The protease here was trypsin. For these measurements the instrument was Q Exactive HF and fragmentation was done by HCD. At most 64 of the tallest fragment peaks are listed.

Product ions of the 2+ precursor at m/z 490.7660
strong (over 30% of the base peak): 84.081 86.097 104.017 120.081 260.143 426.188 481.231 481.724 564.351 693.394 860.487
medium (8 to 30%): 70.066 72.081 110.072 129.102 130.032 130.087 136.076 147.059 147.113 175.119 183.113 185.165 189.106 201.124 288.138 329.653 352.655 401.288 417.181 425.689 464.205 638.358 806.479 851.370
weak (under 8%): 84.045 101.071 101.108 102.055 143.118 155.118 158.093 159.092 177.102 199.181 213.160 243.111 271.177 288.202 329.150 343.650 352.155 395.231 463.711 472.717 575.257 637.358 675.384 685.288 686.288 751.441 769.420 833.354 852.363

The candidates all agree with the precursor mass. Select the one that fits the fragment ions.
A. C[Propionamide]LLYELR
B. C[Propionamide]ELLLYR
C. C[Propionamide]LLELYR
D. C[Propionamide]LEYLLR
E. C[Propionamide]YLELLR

Best fit: D
In terms of matched b and y ions, the counts are 5 for A, 4 for B, 4 for C, 8 for D and 4 for E.

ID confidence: 99%
Peak annotations: immonium E-H2O at 84.045 | immonium L/I at 86.097 | immonium E at 102.055 | immonium Y at 136.076 | a1 at 147.059 | y1-NH3 at 158.093 | y1 at 175.119 | a2 at 260.143 | y2-NH3 at 271.177 | b2 at 288.138 | y2 at 288.202 | y6-NH3++ at 395.231 | y3 at 401.288 | b3 at 417.181 | y4 at 564.351 | y5-H2O at 675.384 | y5 at 693.394 | y6 at 806.479